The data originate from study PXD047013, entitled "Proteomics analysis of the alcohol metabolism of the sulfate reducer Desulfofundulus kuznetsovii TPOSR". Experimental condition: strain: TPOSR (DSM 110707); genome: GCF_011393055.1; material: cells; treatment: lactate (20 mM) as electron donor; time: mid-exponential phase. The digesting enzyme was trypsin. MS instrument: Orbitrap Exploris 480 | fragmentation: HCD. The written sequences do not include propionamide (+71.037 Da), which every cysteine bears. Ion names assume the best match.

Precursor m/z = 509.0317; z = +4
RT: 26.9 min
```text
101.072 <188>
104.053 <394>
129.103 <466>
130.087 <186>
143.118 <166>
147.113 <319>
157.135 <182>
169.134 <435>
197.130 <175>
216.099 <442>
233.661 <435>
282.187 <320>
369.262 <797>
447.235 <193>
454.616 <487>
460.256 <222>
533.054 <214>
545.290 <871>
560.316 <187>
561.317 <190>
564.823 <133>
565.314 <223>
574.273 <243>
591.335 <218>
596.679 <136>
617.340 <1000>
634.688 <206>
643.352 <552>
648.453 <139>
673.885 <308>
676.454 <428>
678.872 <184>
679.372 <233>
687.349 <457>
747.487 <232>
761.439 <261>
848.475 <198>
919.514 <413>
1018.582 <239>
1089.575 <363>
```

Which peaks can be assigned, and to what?
- 101.072: immonium Q
- 104.053: immonium M
- 129.103: y1-H2O
- 130.087: y1-NH3
- 147.113: y1
- 460.256: y8²⁺
- 564.823: y10-H2O²⁺
- 565.314: y10-NH3²⁺
- 574.273: b5
- 591.335: y5
- 596.679: y16³⁺
- 617.340: y11²⁺
- 634.688: y17³⁺
- 673.885: y12²⁺
- 687.349: b6
- 848.475: y7
- 919.514: y8
- 1018.582: y9

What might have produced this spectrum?
MNKAELISQVAEKTELTK, 99%

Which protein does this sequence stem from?
DNA-binding protein HU-beta (SAMN02745219_01013, A0A1M6DV52, Desulfofundulus thermosubterraneus), residues 1 to 18.

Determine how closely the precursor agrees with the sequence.
We calculate m/z 509.0291, so the error is +5.0 ppm.

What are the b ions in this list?
b5 and b6.